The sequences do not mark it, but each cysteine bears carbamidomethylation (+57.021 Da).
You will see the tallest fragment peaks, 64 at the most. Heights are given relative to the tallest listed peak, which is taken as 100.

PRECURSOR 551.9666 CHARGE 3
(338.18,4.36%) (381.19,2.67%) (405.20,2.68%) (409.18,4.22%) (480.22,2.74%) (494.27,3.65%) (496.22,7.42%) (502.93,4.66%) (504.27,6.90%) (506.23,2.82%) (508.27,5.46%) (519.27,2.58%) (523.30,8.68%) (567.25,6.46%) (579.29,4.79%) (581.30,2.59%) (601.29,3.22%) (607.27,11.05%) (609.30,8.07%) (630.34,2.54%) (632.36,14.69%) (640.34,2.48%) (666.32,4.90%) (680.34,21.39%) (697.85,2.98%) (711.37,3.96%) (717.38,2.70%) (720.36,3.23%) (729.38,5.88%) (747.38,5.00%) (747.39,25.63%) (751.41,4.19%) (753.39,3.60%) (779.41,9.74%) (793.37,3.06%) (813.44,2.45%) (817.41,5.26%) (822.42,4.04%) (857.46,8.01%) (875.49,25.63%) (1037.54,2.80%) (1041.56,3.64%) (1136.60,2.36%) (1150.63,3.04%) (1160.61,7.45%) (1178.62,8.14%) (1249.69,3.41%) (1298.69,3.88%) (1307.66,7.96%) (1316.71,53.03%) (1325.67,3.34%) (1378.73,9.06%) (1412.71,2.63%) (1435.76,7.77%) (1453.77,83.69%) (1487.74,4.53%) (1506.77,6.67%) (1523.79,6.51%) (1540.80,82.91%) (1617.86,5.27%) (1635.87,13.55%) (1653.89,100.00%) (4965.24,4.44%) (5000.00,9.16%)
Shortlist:
1. ISHGVDAVKDKVEEK | 0.99
Molecular formula: C71H120N20O25 | Monoisotopic mass: 1652.8733 Da | Mass error: +2.8 ppm | Share of listed intensity explained: 73% | Bond coverage: 13 of 14 | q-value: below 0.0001 | Measured neutral mass: 1652.878 Da | Order not fixed by the main ion series: E14-K15
Marked peaks:
mz,ion
405.20,y3 +EEK
504.27,y4 +V
632.36,y5 +K
747.39,y6 +D
875.49,y7 +K
523.30,y9^2+ +AV
1160.61,y10 +D
630.34,y11^2+ +V
1316.71,y12 +G
1453.77,y13 +H
1540.80,y14 +S
338.18,b3 +ISH
494.27,b5 +GV
609.30,b6 +D
680.34,b7 +A
779.41,b8 +V
1150.63,b11 +KDK
1249.69,b12 +V
1378.73,b13 +E
729.38,y6-18
1298.69,y12-18
1435.76,y13-18
751.41,a8
1653.89,prec
381.19,internal SHGV
409.18,internal HGVD

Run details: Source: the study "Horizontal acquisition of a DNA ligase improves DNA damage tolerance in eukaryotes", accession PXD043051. Organism: Adineta vaga. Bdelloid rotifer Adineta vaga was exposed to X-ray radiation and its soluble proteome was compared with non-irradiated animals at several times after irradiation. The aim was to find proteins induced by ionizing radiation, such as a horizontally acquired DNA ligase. Sample conditions: material: whole animal soluble protein extract. Enzymatic digestion was performed using trypsin. The peptides were measured on timsTOF Pro.